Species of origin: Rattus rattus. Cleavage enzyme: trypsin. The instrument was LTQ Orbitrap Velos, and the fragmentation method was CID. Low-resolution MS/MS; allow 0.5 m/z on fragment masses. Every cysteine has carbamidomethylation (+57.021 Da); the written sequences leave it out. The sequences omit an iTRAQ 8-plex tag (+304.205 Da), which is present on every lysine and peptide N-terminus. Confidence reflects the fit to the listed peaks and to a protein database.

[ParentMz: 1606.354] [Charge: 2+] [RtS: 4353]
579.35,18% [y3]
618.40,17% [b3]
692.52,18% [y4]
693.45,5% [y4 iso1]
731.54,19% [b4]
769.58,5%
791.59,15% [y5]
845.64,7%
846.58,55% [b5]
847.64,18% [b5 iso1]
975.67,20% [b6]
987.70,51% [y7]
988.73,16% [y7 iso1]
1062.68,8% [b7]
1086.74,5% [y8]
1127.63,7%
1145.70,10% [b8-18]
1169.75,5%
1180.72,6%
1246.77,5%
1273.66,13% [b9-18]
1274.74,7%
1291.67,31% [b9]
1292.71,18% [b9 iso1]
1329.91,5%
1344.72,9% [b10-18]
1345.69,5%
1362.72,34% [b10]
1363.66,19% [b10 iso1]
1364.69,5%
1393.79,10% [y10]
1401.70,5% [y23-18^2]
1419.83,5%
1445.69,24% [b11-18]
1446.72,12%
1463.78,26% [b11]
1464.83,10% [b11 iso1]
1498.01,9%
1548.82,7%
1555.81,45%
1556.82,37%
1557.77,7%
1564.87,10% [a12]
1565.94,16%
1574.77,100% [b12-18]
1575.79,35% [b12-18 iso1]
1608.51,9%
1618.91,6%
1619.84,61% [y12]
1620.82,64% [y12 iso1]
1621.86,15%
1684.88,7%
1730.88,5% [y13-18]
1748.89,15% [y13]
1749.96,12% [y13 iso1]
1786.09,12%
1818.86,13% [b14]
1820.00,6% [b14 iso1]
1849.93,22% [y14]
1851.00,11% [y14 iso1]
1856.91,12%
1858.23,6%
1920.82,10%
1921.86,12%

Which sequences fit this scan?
{"SILIDESTQATEPECM(+15.99)VPVVLGAK": 0.99}

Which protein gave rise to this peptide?
Regulator of nonsense transcripts 1 (Upf1, A0A0U1RS25, Rattus norvegicus), residues 638 to 661.

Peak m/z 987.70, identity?
The peak at m/z 987.70 is the ion y7, which here means the last 7 residues (PVVLGAK), charge 1+.

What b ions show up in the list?
b3, b4, b5, b6, b7, b9, b10, b11 and b14.

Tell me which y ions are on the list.
y3, y4, y5, y7, y8, y10, y12, y13 and y14.